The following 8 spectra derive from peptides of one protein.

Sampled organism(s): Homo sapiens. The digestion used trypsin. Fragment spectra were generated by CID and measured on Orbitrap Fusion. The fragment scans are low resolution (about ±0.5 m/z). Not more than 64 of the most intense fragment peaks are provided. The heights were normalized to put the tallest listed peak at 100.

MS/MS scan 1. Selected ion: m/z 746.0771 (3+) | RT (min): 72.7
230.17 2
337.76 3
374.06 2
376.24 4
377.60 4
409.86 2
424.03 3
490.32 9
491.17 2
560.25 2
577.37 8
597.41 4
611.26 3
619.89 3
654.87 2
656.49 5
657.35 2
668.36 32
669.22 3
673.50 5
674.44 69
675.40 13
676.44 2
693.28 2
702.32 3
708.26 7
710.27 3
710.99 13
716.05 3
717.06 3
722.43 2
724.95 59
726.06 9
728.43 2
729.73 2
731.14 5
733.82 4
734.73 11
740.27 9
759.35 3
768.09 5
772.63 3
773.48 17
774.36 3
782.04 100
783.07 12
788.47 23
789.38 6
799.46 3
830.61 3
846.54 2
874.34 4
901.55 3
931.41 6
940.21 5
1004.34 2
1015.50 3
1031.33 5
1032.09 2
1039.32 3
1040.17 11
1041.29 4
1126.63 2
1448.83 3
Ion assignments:
  376.24 y1
  490.32 y2
  577.37 y3
  674.44 y4
  337.76 y4^2
  788.47 y5
  901.55 y6
  1015.50 y7
  846.54 b3
  424.03 b3^2
  611.26 b6^2
  668.36 b7^2
  1448.83 b8
  724.95 b8^2
  782.04 b9^2
  830.61 b10^2
  560.25 y3-NH3
  656.49 y4-H2O
  740.27 prec-H2O^3
  491.17 y2 iso1
  675.40 y4 iso1
  789.38 y5 iso1
Candidates: {"[TMT6plex]-K[TMT6plex]C[Carbamidomethyl]VSC[Carbamidomethyl]QNLNPSNK[TMT6plex]": "99%"}

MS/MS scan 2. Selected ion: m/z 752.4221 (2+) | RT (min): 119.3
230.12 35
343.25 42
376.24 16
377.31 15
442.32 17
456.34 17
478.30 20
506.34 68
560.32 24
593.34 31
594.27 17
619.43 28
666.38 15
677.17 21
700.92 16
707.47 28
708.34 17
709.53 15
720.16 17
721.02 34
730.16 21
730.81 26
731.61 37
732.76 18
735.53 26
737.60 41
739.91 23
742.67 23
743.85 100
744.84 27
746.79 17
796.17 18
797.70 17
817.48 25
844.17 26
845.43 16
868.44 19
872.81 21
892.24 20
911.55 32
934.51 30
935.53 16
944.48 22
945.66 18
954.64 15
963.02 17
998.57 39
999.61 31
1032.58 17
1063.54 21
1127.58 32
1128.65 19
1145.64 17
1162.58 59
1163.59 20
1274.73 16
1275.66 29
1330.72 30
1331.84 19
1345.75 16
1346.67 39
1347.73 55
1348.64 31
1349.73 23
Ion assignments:
  911.55 y9
  456.34 y9^2
  998.57 y10
  1127.58 y11
  377.31 b1
  506.34 b2
  593.34 b3
  1032.58 b8
  1145.64 b9
  478.30 a2
  743.85 prec-H2O^2
  999.61 y10 iso1
  1128.65 y11 iso1
Candidates: {"[TMT6plex]-FESPATGILSPR": "99%"}

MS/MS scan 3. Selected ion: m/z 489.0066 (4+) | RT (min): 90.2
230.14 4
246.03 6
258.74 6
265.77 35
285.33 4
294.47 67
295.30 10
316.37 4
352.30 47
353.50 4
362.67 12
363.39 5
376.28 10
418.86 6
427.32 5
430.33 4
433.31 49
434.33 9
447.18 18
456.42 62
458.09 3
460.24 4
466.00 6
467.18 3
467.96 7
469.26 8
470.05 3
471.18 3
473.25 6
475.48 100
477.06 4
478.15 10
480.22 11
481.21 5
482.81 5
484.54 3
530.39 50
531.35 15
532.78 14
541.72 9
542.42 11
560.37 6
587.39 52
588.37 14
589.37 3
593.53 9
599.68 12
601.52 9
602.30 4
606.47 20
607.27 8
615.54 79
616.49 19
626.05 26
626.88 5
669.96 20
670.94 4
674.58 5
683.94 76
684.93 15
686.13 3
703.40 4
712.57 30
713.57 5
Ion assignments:
  376.28 y1
  433.31 y2
  530.39 y3
  265.77 y3^2
  587.39 y4
  626.05 y9^2
  473.25 b2
  703.40 b4
  352.30 b4^2
  541.72 b7^2
  615.54 b8^2
  712.57 b10^2
  475.48 b10^3
  532.78 b7-H2O^2
  606.47 b8-H2O^2
  294.47 y4^2 or b3^2
  434.33 y2 iso1
  531.35 y3 iso1
Candidates: {"[TMT6plex]-RSDDMFTFHGPGK[TMT6plex]": "99%"}

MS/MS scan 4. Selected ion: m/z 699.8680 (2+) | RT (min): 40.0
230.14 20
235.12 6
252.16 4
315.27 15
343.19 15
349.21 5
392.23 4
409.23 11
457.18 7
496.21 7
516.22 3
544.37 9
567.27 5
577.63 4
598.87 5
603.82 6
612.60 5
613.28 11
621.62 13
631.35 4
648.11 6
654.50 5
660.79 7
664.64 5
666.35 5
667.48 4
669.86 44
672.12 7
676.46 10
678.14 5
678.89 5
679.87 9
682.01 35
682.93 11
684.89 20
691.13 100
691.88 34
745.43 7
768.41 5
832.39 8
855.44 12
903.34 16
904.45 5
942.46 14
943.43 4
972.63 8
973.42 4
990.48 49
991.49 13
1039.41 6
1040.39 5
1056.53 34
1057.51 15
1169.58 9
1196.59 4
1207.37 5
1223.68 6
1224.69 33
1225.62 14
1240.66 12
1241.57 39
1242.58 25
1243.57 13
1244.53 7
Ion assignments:
  409.23 y3
  496.21 y4
  567.27 y5
  768.41 y7
  855.44 y8
  942.46 y9
  1056.53 y10
  343.19 b1
  457.18 b2
  544.37 b3
  631.35 b4
  745.43 b5
  832.39 b6
  903.34 b7
  990.48 b8
  1224.69 b10
  392.23 y3-NH3
  1039.41 y10-NH3
  613.28 b4-H2O
  972.63 b8-H2O
  315.27 a1
  1196.59 a10
  691.13 prec-H2O^2
  904.45 b7 iso1
  943.43 y9 iso1
  991.49 b8 iso1
  1057.51 y10 iso1
  1225.62 b10 iso1
Candidates: {"[TMT6plex]-LNSSNSASPHR": "99%"}

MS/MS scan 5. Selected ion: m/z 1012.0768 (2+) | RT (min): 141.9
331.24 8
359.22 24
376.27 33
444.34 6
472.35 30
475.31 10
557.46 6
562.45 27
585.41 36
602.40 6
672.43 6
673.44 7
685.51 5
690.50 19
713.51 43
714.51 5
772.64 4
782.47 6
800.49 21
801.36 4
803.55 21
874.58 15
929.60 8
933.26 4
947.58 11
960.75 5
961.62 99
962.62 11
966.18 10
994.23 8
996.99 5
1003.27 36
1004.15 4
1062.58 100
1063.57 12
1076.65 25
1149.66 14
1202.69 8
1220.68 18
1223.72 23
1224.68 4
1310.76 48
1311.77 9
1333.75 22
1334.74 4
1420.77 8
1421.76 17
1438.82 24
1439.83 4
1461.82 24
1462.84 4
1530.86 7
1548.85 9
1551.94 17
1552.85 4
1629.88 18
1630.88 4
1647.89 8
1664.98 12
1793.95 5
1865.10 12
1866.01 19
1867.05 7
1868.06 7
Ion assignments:
  376.27 y1
  475.31 y2
  562.45 y3
  690.50 y4
  803.55 y5
  874.58 y6
  961.62 y7
  1076.65 y8
  1223.72 y9
  1310.76 y10
  1438.82 y11
  1551.94 y12
  1664.98 y13
  359.22 b1
  472.35 b2
  585.41 b3
  713.51 b4
  800.49 b5
  947.58 b6
  1062.58 b7
  1149.66 b8
  1220.68 b9
  1333.75 b10
  1461.82 b11
  1548.85 b12
  1647.89 b13
  672.43 y4-H2O
  673.44 y4-NH3
  1420.77 y11-H2O
  1421.76 y11-NH3
  782.47 b5-H2O
  929.60 b6-H2O
  1202.69 b9-H2O
  1530.86 b12-H2O
  1629.88 b13-H2O
  331.24 a1
  444.34 a2
  557.46 a3
  685.51 a4
  772.64 a5
  1003.27 prec-H2O^2
  714.51 b4 iso1
  801.36 b5 iso1
  962.62 y7 iso1
  1063.57 b7 iso1
  1224.68 y9 iso1
  1311.77 y10 iso1
  1334.74 b10 iso1
  1439.83 y11 iso1
  1462.84 b11 iso1
  1552.85 y12 iso1
Candidates: {"[TMT6plex]-ELLQSFDSALQSVK[TMT6plex]": "99%"}

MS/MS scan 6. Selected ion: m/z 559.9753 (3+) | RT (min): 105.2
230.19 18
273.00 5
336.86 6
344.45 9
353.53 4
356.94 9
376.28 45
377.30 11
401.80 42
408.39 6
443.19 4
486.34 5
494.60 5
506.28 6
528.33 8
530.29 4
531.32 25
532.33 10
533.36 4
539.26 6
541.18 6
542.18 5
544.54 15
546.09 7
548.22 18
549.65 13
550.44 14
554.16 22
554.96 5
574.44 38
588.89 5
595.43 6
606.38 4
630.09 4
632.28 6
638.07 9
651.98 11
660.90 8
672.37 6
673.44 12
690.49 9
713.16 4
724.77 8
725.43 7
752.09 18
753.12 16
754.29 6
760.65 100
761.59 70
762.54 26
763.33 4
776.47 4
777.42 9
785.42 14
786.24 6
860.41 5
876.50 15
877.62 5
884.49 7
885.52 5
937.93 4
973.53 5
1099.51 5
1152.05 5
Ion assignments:
  376.28 y1
  690.49 y3
  777.42 y4
  876.50 y5
  574.44 y7^2
  531.32 b2
  344.45 b3^2
  401.80 b4^2
  651.98 b8^2
  672.37 y3-H2O
  673.44 y3-NH3
  973.53 y6-H2O
  785.42 b4-NH3
  884.49 b5-NH3
  1099.51 b7-NH3
  554.16 prec-H2O^3
  377.30 y1 iso1
  532.33 b2 iso1
  786.24 b4-NH3 iso1
  877.62 y5 iso1
Candidates: {"[TMT6plex]-WDRDVSQWK[TMT6plex]": "99%"}

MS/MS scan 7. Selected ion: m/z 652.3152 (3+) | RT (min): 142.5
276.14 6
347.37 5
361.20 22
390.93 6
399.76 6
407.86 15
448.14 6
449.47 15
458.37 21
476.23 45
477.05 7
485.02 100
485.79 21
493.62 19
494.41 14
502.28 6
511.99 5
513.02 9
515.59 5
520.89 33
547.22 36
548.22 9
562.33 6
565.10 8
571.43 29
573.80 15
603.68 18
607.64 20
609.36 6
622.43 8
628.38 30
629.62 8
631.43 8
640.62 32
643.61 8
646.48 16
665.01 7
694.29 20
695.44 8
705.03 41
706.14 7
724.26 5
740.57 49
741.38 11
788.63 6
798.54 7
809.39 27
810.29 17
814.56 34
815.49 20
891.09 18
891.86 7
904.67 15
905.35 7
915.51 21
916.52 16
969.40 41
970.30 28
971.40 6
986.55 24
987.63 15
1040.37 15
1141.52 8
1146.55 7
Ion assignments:
  361.20 y3
  476.23 y4
  547.22 y5
  694.29 y6
  809.39 y7
  969.40 y8
  485.02 y8^2
  1040.37 y9
  520.89 y9^2
  1141.52 y10
  571.43 y10^2
  628.38 b3
  814.56 b4
  407.86 b4^2
  915.51 b5
  986.55 b6
  1146.55 b7
  573.80 b7^2
  631.43 b8^2
  705.03 b9^2
  740.57 b10^2
  891.09 b13^2
  562.33 y10-H2O^2
  622.43 b8-H2O^2
  646.48 prec-H2O^3
  477.05 y4 iso1
  548.22 y5 iso1
  695.44 y6 iso1
  810.29 y7 iso1
  815.49 b4 iso1
  916.52 b5 iso1
  970.30 y8 iso1
  987.63 b6 iso1
Candidates: {"[TMT6plex]-VWLWTAC[Carbamidomethyl]DFADGER": "99%"}

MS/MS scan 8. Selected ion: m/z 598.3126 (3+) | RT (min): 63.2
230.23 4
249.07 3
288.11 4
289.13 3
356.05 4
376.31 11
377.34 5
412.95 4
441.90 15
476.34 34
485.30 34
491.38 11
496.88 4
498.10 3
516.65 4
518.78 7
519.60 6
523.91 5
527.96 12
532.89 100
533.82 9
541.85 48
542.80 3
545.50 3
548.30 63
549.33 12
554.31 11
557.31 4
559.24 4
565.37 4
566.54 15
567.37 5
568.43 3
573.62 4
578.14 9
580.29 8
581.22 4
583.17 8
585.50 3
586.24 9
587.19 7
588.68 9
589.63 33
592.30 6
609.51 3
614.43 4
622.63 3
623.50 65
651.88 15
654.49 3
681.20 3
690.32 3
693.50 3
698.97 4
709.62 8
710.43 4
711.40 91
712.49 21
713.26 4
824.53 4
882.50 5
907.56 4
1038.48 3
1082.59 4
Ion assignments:
  376.31 y1
  491.38 y2
  548.30 y3
  711.40 y4
  824.53 y5
  882.50 b7
  441.90 b7^2
  485.30 b8^2
  1082.59 b9
  541.85 b9^2
  623.50 b10^2
  651.88 b11^2
  476.34 b8-H2O^2
  532.89 b9-H2O^2
  549.33 y3 iso1
  712.49 y4 iso1
Candidates: {"[TMT6plex]-HDGTGGQSIYGDK[TMT6plex]": "99%"}

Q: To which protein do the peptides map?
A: E3 SUMO-protein ligase RanBP2 (RANBP2, P49792).